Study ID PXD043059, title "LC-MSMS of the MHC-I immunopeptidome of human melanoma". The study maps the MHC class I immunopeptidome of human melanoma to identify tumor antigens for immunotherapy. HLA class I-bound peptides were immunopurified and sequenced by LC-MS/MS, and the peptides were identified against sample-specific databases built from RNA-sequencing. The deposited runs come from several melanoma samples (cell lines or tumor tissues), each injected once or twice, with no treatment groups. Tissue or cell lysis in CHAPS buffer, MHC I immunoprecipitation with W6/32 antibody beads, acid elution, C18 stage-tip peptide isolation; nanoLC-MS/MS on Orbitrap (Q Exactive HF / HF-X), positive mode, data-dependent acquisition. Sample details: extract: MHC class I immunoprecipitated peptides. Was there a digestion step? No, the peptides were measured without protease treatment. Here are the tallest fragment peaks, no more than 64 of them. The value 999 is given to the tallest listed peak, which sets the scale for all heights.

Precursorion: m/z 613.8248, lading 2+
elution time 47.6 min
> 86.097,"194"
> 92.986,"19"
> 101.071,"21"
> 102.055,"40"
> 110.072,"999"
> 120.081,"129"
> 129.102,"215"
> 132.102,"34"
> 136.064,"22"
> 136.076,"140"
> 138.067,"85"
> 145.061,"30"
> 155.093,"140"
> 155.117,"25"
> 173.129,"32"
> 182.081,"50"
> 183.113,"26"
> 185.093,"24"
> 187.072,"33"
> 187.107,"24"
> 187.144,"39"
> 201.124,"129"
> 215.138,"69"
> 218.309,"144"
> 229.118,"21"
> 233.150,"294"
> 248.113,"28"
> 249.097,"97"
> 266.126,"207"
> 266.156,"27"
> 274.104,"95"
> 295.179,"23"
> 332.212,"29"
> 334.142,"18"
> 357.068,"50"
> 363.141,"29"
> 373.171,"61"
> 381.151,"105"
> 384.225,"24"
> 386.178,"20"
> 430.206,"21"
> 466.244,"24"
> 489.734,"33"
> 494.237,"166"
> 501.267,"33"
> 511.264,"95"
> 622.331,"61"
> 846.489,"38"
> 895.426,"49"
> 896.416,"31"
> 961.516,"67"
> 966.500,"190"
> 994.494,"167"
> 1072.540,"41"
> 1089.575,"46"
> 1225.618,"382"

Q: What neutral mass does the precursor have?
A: The calculation (m/z − 1.00728) × 2 returns 1225.635 Da.

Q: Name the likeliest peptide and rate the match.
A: HQDLKSGEVTL (prob. 99%)

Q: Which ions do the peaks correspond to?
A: 132.10: y1, 233.15: y2, 846.49: y8, 961.52: y9, 1089.58: y10, 266.13: b2, 381.15: b3, 494.24: b4, 622.33: b5, 895.43: b8, 994.49: b9, 215.14: y2-H2O, 1072.54: y10-NH3, 248.11: b2-H2O, 249.10: b2-NH3, 363.14: b3-H2O, 466.24: a4, 966.50: a9, 145.06: internal SG, 173.13: internal VT-CO, 183.11: internal VT-H2O, 187.07: internal GE, 201.12: internal VT, 229.12: internal DL, 274.10: internal SGE, 373.17: internal SGEV, 86.10: L/I immonium, 101.07: Q immonium, 102.06: E immonium, 110.07: H immonium

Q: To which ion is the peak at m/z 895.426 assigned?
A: m/z 895.426: b8, the first 8 residues (HQDLKSGE), charge 1+.

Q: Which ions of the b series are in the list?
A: b2, b3, b4, b5, b8 and b9.